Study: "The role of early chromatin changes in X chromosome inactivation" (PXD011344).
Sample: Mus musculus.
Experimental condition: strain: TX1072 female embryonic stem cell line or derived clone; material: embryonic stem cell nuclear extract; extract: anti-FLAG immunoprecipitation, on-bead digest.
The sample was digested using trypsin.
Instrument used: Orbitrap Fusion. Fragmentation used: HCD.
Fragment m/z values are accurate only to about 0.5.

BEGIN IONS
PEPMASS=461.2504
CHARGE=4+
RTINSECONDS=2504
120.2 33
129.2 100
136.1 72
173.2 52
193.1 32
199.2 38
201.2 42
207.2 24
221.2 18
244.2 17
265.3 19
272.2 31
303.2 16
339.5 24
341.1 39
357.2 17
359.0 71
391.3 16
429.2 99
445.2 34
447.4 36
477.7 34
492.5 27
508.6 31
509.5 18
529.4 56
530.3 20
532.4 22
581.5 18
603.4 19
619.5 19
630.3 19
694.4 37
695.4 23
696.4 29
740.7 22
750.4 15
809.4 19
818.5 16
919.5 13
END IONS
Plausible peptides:
#1 QDLKLDIPTGMTPERK | 99%
Chemical formula: C79H136N22O26S | Monoisotopic mass: 1840.9717 Da | Backbone bonds with an ion: 8 of 15 | Source protein: Kinesin-like protein KIF11 (Kif11, Q6P9P6) | Protein's organism: Mus musculus | Measured neutral mass: 1840.972 Da
Peak identities: 129.2 -> y1-H2O; 244.2 -> b2; 265.3 -> y4++; 303.2 -> y2; 357.2 -> b3; 508.6 -> y9++; 529.4 -> y4; 530.3 -> y4 isotope; 532.4 -> b10-H2O++; 581.5 -> b5-NH3; 630.3 -> y5; 696.4 -> b6-NH3; 809.4 -> b7-NH3; 818.5 -> y7; 919.5 -> y8